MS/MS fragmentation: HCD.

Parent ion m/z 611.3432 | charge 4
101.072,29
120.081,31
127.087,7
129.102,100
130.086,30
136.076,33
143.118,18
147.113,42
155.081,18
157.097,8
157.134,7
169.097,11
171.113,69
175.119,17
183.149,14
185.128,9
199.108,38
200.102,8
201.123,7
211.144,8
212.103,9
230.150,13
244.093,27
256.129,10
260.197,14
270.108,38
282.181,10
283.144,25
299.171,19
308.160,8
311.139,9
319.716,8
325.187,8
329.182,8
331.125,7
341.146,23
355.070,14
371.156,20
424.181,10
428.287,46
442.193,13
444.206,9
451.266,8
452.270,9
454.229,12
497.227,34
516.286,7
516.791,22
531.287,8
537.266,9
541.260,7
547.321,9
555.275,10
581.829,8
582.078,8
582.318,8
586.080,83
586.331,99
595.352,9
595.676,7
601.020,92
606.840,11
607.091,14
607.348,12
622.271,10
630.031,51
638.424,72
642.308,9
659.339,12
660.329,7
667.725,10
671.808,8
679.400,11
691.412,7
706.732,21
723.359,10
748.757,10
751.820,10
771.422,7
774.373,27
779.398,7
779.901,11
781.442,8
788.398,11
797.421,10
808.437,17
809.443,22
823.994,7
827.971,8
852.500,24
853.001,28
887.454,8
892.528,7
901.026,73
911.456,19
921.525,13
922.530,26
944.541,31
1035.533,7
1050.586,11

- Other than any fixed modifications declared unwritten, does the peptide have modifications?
  No modification to report.

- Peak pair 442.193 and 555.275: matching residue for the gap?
  The spacing of 113.082 matches leucine or isoleucine (L/I), whose residue mass is 113.084.

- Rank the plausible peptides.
  TPGDALSPGGGLRPNGQTKPLPALK (prob. 0.99)

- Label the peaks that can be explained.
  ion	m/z
immonium Q	101.072
y1-H2O+	129.102
y1-NH3+	130.086
y1+	147.113
a2+	171.113
b2+	199.108
internal PGG	212.103
internal GDA	244.093
b3+	256.129
y2+	260.197
internal PGD	270.108
internal LPA	282.181
y6++	319.716
internal PGDA	341.146
b4+	371.156
b5-H2O+	424.181
y4+	428.287
b5+	442.193
internal PGDAL	454.229
b6-H2O+	537.266
internal PGDALS	541.260
b6+	555.275
y24++++	586.080
y24++++ iso1	586.331
y18+++	601.020
precursor-H2O++++	606.840
precursor-NH3++++	607.091
y19+++	630.031
y6+	638.424
b7+	642.308
y20+++	667.725
y23+++	748.757
b17-H2O++	779.398
b17-H2O++ iso1	779.901
b17++	788.398
y16++	823.994
y17++	852.500
y17++ iso1	853.001
y18++	901.026
y19++	944.541